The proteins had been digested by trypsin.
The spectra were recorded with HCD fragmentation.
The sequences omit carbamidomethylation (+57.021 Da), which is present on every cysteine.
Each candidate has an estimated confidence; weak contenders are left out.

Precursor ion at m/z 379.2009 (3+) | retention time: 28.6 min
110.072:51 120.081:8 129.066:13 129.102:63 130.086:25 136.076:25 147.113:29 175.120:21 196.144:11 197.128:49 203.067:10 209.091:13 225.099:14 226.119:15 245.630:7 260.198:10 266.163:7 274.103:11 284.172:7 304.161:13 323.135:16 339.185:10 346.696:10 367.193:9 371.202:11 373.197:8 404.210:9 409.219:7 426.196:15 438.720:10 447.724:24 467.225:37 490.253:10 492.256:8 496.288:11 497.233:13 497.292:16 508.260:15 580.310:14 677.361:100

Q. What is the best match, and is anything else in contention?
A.
* QLSDALHSHK (99%)

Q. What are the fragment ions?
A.
y1 147.113
y2 284.172
y3 371.202
y4 508.260
y6++ 346.696
y7++ 404.210
y8++ 447.724
y1-H2O 129.102
y1-NH3 130.086
y2-H2O 266.163
y4-H2O 490.253
y4-H2O++ 245.630
y8-H2O++ 438.720
b4-H2O 426.196
b5-H2O 497.233
precursor-H2O+++ 373.197
int SDA 274.103
int ALHS 409.219
H immonium 110.072

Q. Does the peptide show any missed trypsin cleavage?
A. The peptide contains none.